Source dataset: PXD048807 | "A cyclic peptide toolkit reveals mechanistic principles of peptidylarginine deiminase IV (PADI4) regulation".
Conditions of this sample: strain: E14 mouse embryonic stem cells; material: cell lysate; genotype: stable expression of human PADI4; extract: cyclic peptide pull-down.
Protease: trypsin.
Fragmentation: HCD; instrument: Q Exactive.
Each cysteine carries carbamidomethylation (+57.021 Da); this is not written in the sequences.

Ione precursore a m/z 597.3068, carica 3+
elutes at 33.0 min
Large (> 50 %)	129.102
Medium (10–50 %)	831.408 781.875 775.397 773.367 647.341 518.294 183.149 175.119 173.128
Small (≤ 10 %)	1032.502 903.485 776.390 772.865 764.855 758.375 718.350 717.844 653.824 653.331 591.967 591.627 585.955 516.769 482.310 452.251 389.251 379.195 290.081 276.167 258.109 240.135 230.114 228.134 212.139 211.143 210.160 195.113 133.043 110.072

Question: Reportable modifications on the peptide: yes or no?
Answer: Nope.

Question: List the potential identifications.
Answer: KVQELCEKQEELTR
ID confidence: 99%

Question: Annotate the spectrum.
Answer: 175.119 y1+, 276.167 y2+, 389.251 y3+, 518.294 y4+, 647.341 y5+, 775.397 y6+, 903.485 y7+, 452.251 y7++, 516.769 y8++, 653.331 y10++, 717.844 y11++, 781.875 y12++, 831.408 y13++, 758.375 b6+, 379.195 y6-H2O++, 772.865 y12-H2O++, 773.367 y12-NH3++, 210.160 b2-H2O+, 211.143 b2-NH3+, 591.627 precursor-NH3+++, 228.134 internal VQ, 230.114 internal QE-CO, 258.109 internal QE, 290.081 internal CE, 133.043 imm. C(cam), 591.967 precursor-NH3+++ isotope, 718.350 y11++ isotope

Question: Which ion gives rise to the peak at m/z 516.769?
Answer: Assignment for m/z 516.769: y8++, i.e. the last 8 residues (EKQEELTR), charge 2+.

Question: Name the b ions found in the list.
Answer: b6.

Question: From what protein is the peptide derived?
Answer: Centromere-associated protein E (Cenpe, Q6RT24), residues 1425 to 1438.

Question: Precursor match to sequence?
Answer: The deviation from the calculated m/z of 597.3086 is -3.0 ppm.